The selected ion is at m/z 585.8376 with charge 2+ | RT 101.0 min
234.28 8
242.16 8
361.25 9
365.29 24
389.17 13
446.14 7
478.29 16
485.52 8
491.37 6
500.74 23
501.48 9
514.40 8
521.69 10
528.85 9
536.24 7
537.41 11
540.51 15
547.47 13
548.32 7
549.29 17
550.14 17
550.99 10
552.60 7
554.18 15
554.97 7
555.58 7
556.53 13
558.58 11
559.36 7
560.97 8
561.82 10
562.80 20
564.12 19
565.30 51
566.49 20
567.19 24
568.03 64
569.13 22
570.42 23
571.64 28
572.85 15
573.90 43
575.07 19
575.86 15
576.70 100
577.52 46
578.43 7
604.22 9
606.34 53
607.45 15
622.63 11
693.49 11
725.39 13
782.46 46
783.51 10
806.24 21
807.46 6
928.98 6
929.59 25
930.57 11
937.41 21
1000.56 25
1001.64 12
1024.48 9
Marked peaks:
ion	m/z
y5	555.58
y7	725.39
y8	782.46
y9	929.59
y10^2	500.74
b3	242.16
b4	389.17
b5	446.14
y5-H2O	537.41
a4	361.25
y10 or b11-H2O	1000.56
p-H2O^2	576.70
y8 iso1	783.51
y9 iso1	930.57
What it could be:
  GIAFGLGAIMSK(+6.02) - 0.99
Error: +2.8 ppm; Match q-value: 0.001; Protein match: Proteasome component ECM29 (ECM29, P38737); Location: 1114-1125; Stretches of unproven order: G1-I2, L6-G7, A8-K12

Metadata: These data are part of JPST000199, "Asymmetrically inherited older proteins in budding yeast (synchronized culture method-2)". Species: Saccharomyces cerevisiae. Protease for the digest: trypsin. Spectra were acquired on LTQ Orbitrap. Expect fragment mass errors of up to 0.5 m/z.